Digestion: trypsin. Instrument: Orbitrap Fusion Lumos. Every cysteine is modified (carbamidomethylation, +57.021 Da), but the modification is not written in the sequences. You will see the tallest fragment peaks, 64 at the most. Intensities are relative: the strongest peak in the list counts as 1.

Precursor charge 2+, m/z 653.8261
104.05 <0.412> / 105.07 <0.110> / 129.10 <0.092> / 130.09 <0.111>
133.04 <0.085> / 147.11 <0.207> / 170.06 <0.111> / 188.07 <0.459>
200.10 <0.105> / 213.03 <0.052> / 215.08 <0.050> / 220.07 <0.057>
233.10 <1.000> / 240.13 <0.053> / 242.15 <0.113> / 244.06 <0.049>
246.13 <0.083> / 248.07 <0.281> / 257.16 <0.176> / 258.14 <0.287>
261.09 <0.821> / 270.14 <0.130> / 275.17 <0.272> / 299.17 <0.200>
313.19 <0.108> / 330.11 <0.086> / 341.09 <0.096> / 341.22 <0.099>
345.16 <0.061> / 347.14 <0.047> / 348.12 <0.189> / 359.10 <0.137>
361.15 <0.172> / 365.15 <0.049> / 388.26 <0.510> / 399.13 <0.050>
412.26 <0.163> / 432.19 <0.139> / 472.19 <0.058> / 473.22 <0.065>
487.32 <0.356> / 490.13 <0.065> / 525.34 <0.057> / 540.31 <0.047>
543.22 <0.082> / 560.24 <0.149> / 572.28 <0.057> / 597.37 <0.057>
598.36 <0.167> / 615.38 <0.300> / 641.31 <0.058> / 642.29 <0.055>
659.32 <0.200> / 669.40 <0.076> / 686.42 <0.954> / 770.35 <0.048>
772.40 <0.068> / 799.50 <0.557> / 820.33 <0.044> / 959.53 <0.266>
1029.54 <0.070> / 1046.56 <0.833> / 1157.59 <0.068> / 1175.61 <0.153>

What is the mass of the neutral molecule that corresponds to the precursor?
The m/z less the proton mass (1.00728), all multiplied by 2, is 1305.638 Da.

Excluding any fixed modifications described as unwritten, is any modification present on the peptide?
None.

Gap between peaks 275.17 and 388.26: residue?
A gap of 113.09 fits leucine or isoleucine (L/I), residue mass 113.08.

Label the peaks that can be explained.
104.05 [M immonium], 129.10 [y1-H2O], 130.09 [y1-NH3], 133.04 [C(cam) immonium], 147.11 [y1], 200.10 [int. AQ], 220.07 [int. SC-CO], 233.10 [a2], 242.15 [int. LQ], 248.07 [int. SC], 257.16 [y2-H2O], 258.14 [y2-NH3], 261.09 [b2], 275.17 [y2], 299.17 [int. AQV], 313.19 [int. LAQ], 330.11 [b3-H2O], 341.22 [int. QVL], 345.16 [int. CLA], 348.12 [b3], 361.15 [int. SCL], 388.26 [y3], 412.26 [int. LAQV], 432.19 [int. SCLA], 473.22 [int. CLAQ], 487.32 [y4], 598.36 [y5-NH3], 615.38 [y5], 669.40 [y6-NH3], 686.42 [y6], 799.50 [y7], 820.33 [b7], 959.53 [y8], 1029.54 [y9-NH3], 1046.56 [y9], 1157.59 [y10-H2O], 1175.61 [y10]

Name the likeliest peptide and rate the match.
MESCLAQVLQK
ID confidence: secure
Competing matches: none

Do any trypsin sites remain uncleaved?
Zero.

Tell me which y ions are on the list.
y1, y2, y3, y4, y5, y6, y7, y8, y9 and y10.

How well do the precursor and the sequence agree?
Taking 653.8283 as the calculated m/z, the error equals -3.4 ppm.

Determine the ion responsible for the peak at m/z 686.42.
m/z 686.42 represents y6, namely the last 6 residues (AQVLQK), charge 1+.